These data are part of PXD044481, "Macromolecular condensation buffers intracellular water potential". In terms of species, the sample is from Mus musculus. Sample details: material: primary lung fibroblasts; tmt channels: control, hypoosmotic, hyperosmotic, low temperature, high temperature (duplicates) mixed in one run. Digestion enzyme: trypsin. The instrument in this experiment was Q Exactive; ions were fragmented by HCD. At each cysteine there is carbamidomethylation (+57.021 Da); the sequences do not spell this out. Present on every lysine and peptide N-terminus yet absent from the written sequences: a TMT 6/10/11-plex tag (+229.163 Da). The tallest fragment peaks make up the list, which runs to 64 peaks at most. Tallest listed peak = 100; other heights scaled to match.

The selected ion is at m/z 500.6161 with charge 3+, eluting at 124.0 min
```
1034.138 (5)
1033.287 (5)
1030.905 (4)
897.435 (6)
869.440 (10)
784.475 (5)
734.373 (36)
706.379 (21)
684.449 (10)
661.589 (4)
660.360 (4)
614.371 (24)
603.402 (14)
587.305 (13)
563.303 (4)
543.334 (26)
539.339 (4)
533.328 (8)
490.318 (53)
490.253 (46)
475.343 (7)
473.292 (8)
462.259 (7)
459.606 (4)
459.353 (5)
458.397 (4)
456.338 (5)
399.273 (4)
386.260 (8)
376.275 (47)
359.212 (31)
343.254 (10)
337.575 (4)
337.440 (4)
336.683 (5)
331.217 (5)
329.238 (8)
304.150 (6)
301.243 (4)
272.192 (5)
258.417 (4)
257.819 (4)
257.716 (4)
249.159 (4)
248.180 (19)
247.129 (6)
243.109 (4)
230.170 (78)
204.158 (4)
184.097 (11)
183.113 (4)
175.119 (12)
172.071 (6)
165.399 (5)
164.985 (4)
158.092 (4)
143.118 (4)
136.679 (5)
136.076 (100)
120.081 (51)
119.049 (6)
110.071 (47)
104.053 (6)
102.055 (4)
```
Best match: EMPFYINK
Confidence: secure, 99%
Other contenders: n/a
Molecular formula: C65[13C]8H112N12[15N]2O17S | Calculated mass: 1498.8260 Da | Share of listed intensity explained: 61% | Source protein: R86 (Serpinb9b, Q9DAV6) | Protein's organism: Mus musculus | Residues whose order the peaks leave open: none
Fragment ions: y1 376.275 | y2 490.318 | y3 603.402 | b1 359.212 | b2 490.253 | b3 587.305 | b4 734.373 | b5 897.435 | y2-NH3 473.292 | a1 331.217 | a2 462.259 | a4 706.379 | a5 869.440 | immonium E 102.055 | immonium M 104.053 | immonium F 120.081 | immonium Y 136.076 | intact tag 230.170